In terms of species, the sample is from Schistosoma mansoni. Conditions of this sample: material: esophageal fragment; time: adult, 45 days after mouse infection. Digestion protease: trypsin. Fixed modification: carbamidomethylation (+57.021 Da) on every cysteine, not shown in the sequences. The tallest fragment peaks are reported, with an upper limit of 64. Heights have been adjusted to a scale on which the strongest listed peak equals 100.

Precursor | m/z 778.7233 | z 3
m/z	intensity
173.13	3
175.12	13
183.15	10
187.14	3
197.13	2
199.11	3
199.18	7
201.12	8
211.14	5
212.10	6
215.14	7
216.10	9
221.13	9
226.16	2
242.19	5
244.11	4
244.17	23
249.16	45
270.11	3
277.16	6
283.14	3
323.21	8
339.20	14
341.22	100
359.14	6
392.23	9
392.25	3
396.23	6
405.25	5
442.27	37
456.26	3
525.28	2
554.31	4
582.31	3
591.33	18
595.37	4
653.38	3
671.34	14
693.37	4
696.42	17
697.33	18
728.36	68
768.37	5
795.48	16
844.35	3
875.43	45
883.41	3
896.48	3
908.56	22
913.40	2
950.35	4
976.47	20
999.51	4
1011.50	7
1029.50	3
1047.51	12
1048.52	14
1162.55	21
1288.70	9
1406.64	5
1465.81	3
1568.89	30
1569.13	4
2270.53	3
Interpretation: YIKWPLQGWDATFGGGDTPPK
Probability: 99%
Modifications: none; Precursor error: +0.0 ppm; Matched intensity: 66%; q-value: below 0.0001; Precursor neutral mass: 2333.148 Da; Residues whose order the peaks leave open: Y1-I2, P5-W9, G15-D17, P20-K21
Marked peaks:
- int. PL-CO, 183.15
- int. TP, 199.11
- int. PL, 211.14
- y2-H2O, 226.16
- int. IK, 242.19
- int. GW, 244.11
- y2, 244.17
- a2, 249.16
- b2, 277.16
- y3-H2O, 323.21
- int. PLQ, 339.20
- y3, 341.22
- int. GWD, 359.14
- int. PLQG, 396.23
- b3, 405.25
- y4, 442.27
- b7-H2O++, 456.26
- int. WPLQ, 525.28
- int. PLQGW, 582.31
- b4, 591.33
- y7, 671.34
- int. PLQGWD, 697.33
- y8, 728.36
- y9, 875.43
- y10, 976.47
- y11, 1047.51
- y12, 1162.55